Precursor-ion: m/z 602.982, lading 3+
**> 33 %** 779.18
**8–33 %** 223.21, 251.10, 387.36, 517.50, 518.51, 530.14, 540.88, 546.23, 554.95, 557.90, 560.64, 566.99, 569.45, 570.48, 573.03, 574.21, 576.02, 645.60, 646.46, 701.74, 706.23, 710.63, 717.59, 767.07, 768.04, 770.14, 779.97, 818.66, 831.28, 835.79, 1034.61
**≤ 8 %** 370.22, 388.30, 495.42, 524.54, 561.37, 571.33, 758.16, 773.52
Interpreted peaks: y6 (717.59); y7 (818.66); y9 (1034.61); y14^2+ (779.18); y15^2+ (835.79); b6 (645.60); b7 (773.52); b7^2+ (387.36); b9^2+ (495.42); b10^2+ (546.23); b14^2+ (767.07); b15^2+ (831.28); y14-18^2+ (770.14); b14-18^2+ (758.16); a2 (223.21); y4 or b4 (517.50); b13-18^2+ or y13-18^2+ (701.74); y13^2+ or b13^2+ (710.63)
Assignment: HLHEGAKSETAEELKK
Conf.: confident
PTMs: none; Matched intensity: 55%; Cleavages seen: 8 of 15; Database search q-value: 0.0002; Source protein: Apolipoprotein L1 (APOL1, O14791); Protein positions: 358-373; Measured neutral mass: 1805.924 Da

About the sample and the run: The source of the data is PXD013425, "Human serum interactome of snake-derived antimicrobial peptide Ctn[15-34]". In terms of species, the sample is from Homo sapiens. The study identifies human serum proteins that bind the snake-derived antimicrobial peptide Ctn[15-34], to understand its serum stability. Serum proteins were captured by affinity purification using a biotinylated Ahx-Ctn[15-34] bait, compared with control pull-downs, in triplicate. The protein sample was treated with trypsin for digestion. Acquired on LTQ Orbitrap Velos with CID. MS2 resolution: low (0.5 m/z tolerance).